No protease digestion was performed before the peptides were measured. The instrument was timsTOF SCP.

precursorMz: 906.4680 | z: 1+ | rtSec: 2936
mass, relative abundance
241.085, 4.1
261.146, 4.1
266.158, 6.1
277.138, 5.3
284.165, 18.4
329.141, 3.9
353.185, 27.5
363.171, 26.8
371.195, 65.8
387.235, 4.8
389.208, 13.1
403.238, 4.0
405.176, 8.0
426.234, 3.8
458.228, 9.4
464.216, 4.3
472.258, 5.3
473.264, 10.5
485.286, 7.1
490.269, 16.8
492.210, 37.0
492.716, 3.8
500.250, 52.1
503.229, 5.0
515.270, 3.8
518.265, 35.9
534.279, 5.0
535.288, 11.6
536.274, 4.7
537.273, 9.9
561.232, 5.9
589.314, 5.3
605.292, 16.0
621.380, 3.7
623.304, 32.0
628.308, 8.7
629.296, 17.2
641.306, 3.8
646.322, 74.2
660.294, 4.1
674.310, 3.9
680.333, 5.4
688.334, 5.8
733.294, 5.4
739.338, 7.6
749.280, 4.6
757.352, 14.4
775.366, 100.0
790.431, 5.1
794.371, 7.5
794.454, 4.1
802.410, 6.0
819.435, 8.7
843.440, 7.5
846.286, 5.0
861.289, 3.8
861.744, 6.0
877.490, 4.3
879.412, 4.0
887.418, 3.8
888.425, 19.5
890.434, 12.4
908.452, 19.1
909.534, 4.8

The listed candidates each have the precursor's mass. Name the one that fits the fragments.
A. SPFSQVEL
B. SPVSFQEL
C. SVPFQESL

B = SPVSFQEL. For the b and y ions, the match counts are 4 for A, 10 for B and 5 for C.

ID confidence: 0.99
Annotated peaks:
  261.15 y2
  284.17 b3
  353.19 b4-H2O
  363.17 SFQ internal
  371.20 b4
  389.21 y3
  405.18 FQE internal
  490.27 a5
  492.21 SFQE internal
  500.25 b5-H2O
  518.27 b5
  536.27 y4
  605.29 y5-H2O
  623.30 y5
  628.31 b6-H2O
  629.30 b6-NH3
  646.32 b6
  688.33 PVSFQE internal
  757.35 b7-H2O
  775.37 b7
  802.41 y7-NH3
  819.44 y7